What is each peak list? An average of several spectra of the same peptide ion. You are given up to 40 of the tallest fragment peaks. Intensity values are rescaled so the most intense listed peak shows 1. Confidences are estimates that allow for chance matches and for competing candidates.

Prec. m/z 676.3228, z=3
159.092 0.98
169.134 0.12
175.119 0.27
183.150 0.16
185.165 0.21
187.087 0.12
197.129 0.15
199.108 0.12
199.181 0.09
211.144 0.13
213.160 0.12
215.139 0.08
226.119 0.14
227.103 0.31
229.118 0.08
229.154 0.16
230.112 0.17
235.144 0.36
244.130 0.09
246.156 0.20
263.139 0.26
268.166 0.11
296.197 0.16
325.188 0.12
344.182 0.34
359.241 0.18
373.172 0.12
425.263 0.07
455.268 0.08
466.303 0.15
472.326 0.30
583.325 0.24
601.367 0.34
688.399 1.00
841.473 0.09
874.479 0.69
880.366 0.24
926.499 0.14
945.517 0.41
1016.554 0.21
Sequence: VYATDNTDMAAWSELLAR, probability 0.99
Mods: none
Elemental formula: C88H135N23O30S
Explained intensity: 58%
Bonds covered: 11 of 17
Residues whose order the peaks leave open: V1-Y2, A3-D8
Fragment matches: {"175.119": "y1", "246.156": "y2", "359.241": "y3", "472.326": "y4", "601.367": "y5", "688.399": "y6", "874.479": "y7", "945.517": "y8", "1016.554": "y9", "263.139": "b2", "880.366": "b8", "235.144": "a2", "159.092": "imm W"}

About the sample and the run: In terms of species, the sample is from Escherichia coli. Acquired with HCD fragmentation.